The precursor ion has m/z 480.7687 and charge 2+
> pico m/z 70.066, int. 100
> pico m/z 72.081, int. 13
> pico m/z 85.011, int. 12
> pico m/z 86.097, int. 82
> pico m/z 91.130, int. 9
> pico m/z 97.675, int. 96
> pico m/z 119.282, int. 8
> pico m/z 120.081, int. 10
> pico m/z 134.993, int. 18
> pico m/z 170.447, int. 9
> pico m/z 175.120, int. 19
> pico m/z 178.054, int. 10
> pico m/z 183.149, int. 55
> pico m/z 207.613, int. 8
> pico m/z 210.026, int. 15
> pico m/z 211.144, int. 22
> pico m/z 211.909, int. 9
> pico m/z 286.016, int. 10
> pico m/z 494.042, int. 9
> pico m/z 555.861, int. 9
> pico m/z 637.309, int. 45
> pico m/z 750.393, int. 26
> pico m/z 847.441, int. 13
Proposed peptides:
1. LPIFWER (confident)
Chemical formula: C48H69N11O10; Calculated mass: 959.5229 Da; Precursor mass error: -0.0 ppm; Share of listed intensity explained: 61%; Bond coverage: 4 of 6; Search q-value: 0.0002
Fragment annotation: 70.066 [P immonium], 86.097 [L/I immonium], 120.081 [F immonium], 175.120 [y1], 183.149 [a2], 211.144 [b2], 637.309 [y4], 750.393 [y5], 847.441 [y6]

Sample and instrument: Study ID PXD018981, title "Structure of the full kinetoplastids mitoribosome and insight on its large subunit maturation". Organisms in this study: Leishmania tarentolae and Trypanosoma cruzi cruzi. The protease used was trypsin. Data were collected with HCD fragmentation on Q Exactive.